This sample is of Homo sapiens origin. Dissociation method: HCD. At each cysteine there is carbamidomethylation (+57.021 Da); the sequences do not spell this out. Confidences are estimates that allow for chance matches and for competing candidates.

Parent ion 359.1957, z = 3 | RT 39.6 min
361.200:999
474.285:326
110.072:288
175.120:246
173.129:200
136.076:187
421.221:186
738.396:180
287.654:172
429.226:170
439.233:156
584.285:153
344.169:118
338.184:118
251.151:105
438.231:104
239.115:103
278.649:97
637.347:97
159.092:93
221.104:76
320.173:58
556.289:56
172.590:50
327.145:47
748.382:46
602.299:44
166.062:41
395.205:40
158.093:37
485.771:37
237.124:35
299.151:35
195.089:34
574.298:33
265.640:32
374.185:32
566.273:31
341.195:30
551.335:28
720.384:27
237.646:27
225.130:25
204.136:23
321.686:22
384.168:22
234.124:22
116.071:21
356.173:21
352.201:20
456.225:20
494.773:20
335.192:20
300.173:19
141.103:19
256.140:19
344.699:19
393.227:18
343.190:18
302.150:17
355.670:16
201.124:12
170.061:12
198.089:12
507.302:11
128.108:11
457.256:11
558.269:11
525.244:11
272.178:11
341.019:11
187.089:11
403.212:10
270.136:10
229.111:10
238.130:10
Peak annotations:
m/z 110.072: immonium H
m/z 136.076: immonium Y
m/z 158.093: y1-NH3
m/z 159.092: immonium W
m/z 172.590: y2-NH3²⁺
m/z 173.129: a2
m/z 175.120: y1
m/z 201.124: b2
m/z 221.104: internal-HT-H2O
m/z 237.646: y3²⁺
m/z 239.115: internal-HT
m/z 251.151: internal-IH
m/z 272.178: internal-LW-CO
m/z 300.173: internal-LW
m/z 320.173: b3-H2O
m/z 338.184: b3
m/z 343.190: y2-H2O
m/z 344.169: y2-NH3
m/z 352.201: internal-IHT
m/z 361.200: y2
m/z 421.221: b4-H2O
m/z 429.226: y6-H2O²⁺
m/z 438.231: y6²⁺
m/z 439.233: b4
m/z 457.256: y3-NH3
m/z 474.285: y3
m/z 485.771: y7-H2O²⁺
m/z 494.773: y7²⁺
m/z 574.298: a5
m/z 584.285: b5-H2O
m/z 602.299: b5
m/z 637.347: y4
m/z 720.384: y5-H2O
m/z 738.396: y5
Top candidate: SIHTYLWR
Confidence: almost certain
Theoretical neutral mass: 1074.5611 Da | Precursor error: +3.9 ppm | Explained intensity: 78% | Protein match: Lysosomal acid glucosylceramidase (GBA1, P04062) | Residues: 527-534 | Stretches of unproven order: none